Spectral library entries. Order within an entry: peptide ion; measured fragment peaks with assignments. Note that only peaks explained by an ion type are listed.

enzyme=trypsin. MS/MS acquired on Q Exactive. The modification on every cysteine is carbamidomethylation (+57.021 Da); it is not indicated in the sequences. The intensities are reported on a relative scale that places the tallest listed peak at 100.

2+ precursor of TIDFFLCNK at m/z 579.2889
120.081 44 imm. F
129.103 31 y1-H2O
130.087 6 y1-NH3
133.043 4 imm. C(cam)
147.113 7 y1
187.145 100 a2
197.129 3 b2-H2O
201.124 4 internal ID-CO
215.140 11 b2
229.118 4 internal ID
235.108 7 internal DF-CO
244.129 3 y2-NH3
261.157 10 y2
263.104 16 internal DF
274.121 2 internal LC
275.081 3 internal CN
295.146 2 internal FF
330.167 6 b3
404.161 3 y3-NH3
410.172 10 internal DFF
421.188 18 y3
534.270 7 y4
681.339 5 y5
943.437 9 y7
Match probability: 99%

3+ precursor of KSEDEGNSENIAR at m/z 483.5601
102.056 41 imm. E
112.087 14 imm. R-NH3
157.109 8 y1-H2O
158.093 27 y1-NH3
175.119 93 y1
216.136 4 b2
246.157 59 y2
332.109 6 internal SED
345.179 6 b3
359.241 29 y3
415.172 5 b8-H2O^2+
442.193 4 b4-H2O
456.258 27 y4-NH3
460.205 25 b4
473.284 100 y4
571.236 5 b5-H2O
584.314 4 y5-H2O
589.249 13 b5
602.326 24 y5
628.257 5 b6-H2O
646.272 5 b6
689.357 16 y6
760.311 6 b7
829.325 4 b8-H2O
Match probability: 99%

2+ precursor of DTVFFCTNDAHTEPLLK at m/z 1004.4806
110.072 13 imm. H
120.081 52 imm. F
129.103 16 y1-H2O
130.087 16 y1-NH3
133.043 11 imm. C(cam)
147.113 19 y1
173.129 2 internal TV-CO
183.149 5 internal PL-CO
189.088 15 a2
199.072 30 b2-H2O
201.124 4 internal TV
209.103 3 internal AH
211.145 14 internal PL
216.098 2 internal TN
217.082 34 b2
219.149 10 internal VF-CO
239.115 2 internal HT
247.144 5 internal VF
260.198 22 y2
267.151 15 internal FF-CO
295.145 6 internal FF
298.141 100 b3-H2O
316.151 33 b3
324.230 4 internal PLL
368.158 2 internal HTE
445.206 2 b4-H2O
463.219 12 b4
470.335 38 y4
491.155 2 internal CTND
581.367 4 y5-H2O
599.376 3 y5
700.430 7 y6
837.481 6 y7
908.518 10 y8
1238.636 6 y11
1398.659 23 y12
1692.798 4 y14
Match probability: 99%